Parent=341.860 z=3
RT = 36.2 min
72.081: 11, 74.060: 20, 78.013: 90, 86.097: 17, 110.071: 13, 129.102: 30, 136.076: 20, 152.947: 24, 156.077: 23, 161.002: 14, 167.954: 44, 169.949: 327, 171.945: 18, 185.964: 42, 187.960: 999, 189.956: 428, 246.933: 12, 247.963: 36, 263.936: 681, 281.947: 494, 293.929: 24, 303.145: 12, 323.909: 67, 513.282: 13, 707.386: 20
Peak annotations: 74.060 a1 | 86.097 immonium L/I | 110.071 immonium H | 156.077 y1 | 303.145 y2 | 513.282 y4 | 707.386 y6
Suggested sequence: TSKPPPLFH, high
Mods: none
Chemical formula: C49H74N12O12
Backbone bonds with an ion: 4 of 8
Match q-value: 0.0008
Protein match: PWWP domain-containing protein 2A (PWWP2A, Q96N64)
Protein's organism: Homo sapiens
Neutral mass: 1022.558 Da
Stretches of unproven order: T1-K3, P6-L7

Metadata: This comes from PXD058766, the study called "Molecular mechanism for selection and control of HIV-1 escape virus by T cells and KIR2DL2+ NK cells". Species in the dataset: Homo sapiens and Human immunodeficiency virus 1. The sample: strain: CD4.221-C*12:02; material: B lymphoblastoid cells; treatment: HIV-1 NL4-3 PolV472A infection; genotype: virus Pol V472A mutant; time: 3 days post infection; extract: HLA class I peptides (W6/32 immunoprecipitation); fraction: odd fraction pool. Was there a digestion step? No, the peptides were measured without protease treatment. Instrument used: Q Exactive HF.